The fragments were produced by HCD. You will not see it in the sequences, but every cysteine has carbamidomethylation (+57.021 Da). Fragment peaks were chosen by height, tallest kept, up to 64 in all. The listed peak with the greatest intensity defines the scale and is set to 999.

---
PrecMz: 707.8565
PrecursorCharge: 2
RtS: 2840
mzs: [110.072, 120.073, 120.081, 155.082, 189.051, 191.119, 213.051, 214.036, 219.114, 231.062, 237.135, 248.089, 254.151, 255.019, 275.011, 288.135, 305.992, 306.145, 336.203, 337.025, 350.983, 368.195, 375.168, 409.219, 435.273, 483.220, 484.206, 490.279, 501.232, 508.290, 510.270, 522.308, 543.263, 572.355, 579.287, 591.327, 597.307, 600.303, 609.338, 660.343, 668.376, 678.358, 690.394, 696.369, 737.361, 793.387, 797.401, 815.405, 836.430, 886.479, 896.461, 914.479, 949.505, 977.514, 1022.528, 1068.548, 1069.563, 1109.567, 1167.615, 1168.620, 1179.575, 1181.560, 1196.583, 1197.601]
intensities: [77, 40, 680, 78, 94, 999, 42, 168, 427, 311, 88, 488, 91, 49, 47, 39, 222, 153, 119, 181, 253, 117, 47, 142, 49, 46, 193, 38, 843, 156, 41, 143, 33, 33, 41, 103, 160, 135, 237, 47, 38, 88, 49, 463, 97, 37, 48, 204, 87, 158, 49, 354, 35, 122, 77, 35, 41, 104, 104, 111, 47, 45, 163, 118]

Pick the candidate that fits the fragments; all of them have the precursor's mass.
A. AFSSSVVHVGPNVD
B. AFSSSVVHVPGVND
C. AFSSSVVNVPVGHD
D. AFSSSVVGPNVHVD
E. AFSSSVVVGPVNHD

Option B, AFSSSVVHVPGVND. Matched b and y ion counts: 14 for A, 16 for B, 9 for C, 9 for D and 10 for E.

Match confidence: very high
Fragment ions:
248.089,y2+
501.232,y5+
600.303,y6+
737.361,y7+
836.430,y8+
1022.528,y10+
1109.567,y11+
1196.583,y12+
219.114,b2+
306.145,b3+
579.287,b6+
678.358,b7+
815.405,b8+
914.479,b9+
1068.548,b11+
1167.615,b12+
231.062,y2-NH3+
483.220,y5-H2O+
484.206,y5-NH3+
1179.575,y12-NH3+
288.135,b3-H2O+
375.168,b4-H2O+
660.343,b7-H2O+
797.401,b8-H2O+
896.461,b9-H2O+
191.119,a2+
886.479,a9+
155.082,internal PG
237.135,internal VH
254.151,internal VPG
336.203,internal VVH
368.195,internal PGVN
435.273,internal VVHV
110.072,immonium H
120.081,immonium F
1168.620,b12+ M+1